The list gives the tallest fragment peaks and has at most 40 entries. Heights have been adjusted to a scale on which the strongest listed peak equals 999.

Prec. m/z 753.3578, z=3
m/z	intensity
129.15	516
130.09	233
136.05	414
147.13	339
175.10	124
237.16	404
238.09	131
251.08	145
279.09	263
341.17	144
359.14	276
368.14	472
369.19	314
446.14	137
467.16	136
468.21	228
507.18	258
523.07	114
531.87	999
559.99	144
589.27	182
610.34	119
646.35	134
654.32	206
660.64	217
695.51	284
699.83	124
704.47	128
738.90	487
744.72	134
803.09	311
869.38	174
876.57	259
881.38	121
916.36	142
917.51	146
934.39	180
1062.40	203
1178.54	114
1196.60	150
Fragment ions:
y1: 147.13
y3: 359.14
y4: 446.14
y9: 1062.40
y9²⁺: 531.87
y10²⁺: 589.27
y12²⁺: 695.51
y13²⁺: 738.90
y14²⁺: 803.09
y15²⁺: 876.57
y16²⁺: 934.39
b2: 279.09
b4: 507.18
b5: 654.32
b7: 869.38
b10: 1196.60
y1-H2O: 129.15
y3-H2O: 341.17
a2: 251.08
Imm-Y: 136.05
Peptide: YDLDFKSPDDPSRYISPDK (confident)
Calculated mass: 2257.0539 Da
Intensity explained: 62%
Bonds covered: 11 of 18
Measured neutral mass: 2257.052 Da
Order not fixed by the main ion series: Y1-D2, P8-D9, P11-I15, P17-D18

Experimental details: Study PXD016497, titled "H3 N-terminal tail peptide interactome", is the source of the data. Sample source (organism): Xenopus laevis. Sample details: material: egg extract; extract: biotinylated H3.3 N-terminal tail peptide pull-down, streptavidin beads. Proteolysis was carried out with trypsin. Run on Orbitrap Fusion, fragmented with HCD. Expect fragment mass errors of up to 0.5 m/z.